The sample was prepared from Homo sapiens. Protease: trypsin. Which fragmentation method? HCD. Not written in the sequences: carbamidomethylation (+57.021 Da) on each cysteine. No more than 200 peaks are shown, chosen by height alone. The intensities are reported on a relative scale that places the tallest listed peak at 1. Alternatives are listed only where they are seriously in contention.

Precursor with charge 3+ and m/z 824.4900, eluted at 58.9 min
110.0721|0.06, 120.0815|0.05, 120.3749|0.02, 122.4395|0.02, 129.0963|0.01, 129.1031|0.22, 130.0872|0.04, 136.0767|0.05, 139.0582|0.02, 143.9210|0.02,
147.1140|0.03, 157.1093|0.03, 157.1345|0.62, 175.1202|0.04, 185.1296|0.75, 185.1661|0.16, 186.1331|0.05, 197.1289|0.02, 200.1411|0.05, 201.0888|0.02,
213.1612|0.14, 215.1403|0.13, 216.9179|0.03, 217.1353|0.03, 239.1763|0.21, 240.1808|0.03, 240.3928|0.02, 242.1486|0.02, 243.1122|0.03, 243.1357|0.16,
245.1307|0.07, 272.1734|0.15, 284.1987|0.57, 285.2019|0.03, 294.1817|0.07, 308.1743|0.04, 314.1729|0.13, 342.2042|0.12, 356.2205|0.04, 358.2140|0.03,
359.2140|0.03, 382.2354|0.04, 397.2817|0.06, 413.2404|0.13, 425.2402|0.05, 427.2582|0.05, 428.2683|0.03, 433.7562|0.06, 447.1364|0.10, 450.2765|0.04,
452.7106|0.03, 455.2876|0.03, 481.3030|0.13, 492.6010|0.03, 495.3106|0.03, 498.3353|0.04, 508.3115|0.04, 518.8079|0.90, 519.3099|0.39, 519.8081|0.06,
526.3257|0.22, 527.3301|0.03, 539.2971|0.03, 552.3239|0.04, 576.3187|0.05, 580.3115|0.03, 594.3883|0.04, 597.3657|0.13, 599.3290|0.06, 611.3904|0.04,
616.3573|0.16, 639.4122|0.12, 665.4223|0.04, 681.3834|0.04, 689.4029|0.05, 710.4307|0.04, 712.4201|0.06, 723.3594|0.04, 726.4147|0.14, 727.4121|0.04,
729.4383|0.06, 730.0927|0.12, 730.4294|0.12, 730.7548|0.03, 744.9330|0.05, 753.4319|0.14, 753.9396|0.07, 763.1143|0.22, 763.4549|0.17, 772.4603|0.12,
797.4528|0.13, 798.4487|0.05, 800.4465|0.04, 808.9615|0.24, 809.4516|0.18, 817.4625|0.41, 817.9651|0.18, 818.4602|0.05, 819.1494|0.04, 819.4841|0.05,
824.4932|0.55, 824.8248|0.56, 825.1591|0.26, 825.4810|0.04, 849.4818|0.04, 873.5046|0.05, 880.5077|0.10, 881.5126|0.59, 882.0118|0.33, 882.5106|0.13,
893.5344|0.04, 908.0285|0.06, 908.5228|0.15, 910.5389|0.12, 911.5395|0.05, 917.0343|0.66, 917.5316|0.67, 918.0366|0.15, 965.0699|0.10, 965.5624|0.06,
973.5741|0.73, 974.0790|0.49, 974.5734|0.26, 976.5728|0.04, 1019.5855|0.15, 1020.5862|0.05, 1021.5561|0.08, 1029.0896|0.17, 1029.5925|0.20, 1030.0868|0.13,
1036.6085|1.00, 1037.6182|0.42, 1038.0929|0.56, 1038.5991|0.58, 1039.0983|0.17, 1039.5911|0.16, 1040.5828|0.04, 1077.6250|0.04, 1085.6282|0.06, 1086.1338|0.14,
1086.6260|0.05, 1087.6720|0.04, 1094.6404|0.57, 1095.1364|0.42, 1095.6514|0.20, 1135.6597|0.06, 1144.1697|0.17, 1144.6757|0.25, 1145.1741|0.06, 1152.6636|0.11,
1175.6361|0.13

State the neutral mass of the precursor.
2470.448 Da, which is the difference m/z − 1.00728 multiplied by 3.

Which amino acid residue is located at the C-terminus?
R = arginine.

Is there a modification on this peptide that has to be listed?
No, none to report.

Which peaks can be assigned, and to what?
immonium H	110.07
y1-H2O	157.11
a2	157.13
y1	175.12
b2	185.13
internal LV-CO	185.17
b2 M+1	186.13
internal LT-H2O	197.13
internal AK	200.14
internal LV	213.16
internal LT	215.14
internal LE	243.14
y2	272.17
b3	284.20
b3 M+1	285.20
internal GLH	308.17
internal ELA	314.17
internal VLE	342.20
y6-H2O++	356.22
b4	397.28
y7-NH3++	425.24
internal LELA	427.26
y3	428.27
y7++	433.76
internal LVLE	455.29
b5-H2O	508.31
y9++	518.81
y9++ M+1	519.31
y9++ M+2	519.81
b5	526.33
b5 M+1	527.33
y10++	576.32
y5-NH3	599.33
y5	616.36
b6	639.41
y12++	689.40
y6-NH3	712.42
y6	729.44
y19+++	730.09
y19+++ M+1	730.43
y13-NH3++	744.93
y13++	753.43
y13++ M+1	753.94
y20+++	763.11
y20+++ M+1	763.45
y14-NH3++	808.96
y14++	817.46
y14++ M+1	817.97
y14++ M+2	818.46
prec+++	824.49
prec+++ M+1	824.82
prec+++ M+2	825.16
y7-NH3	849.48
y15++	881.51
y15++ M+1	882.01
y15++ M+2	882.51
y16-H2O++	908.03
y16-NH3++	908.52
y16++	917.03
y16++ M+1	917.53
y16++ M+2	918.04
y17-NH3++	965.07
y17++	973.57
y17++ M+1	974.08
y17++ M+2	974.57
y9-NH3	1019.59
y9-NH3 M+1	1020.59
y18-H2O++	1029.09
y18-H2O++ M+1	1029.59
y18-H2O++ M+2	1030.09
y9	1036.61
y9 M+1	1037.62
y18++	1038.09
y18++ M+1	1038.60
y18++ M+2	1039.10
y18++ M+3	1039.59
b10-NH3	1077.63
y19-H2O++	1085.63
y19-NH3++	1086.13
y19-NH3++ M+1	1086.63
y20-NH3++	1135.66
y20++	1144.17
y20++ M+1	1144.68
y20++ M+2	1145.17

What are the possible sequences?
ALVLELAKQQILDGLHLTSRPR
Reliability: 99%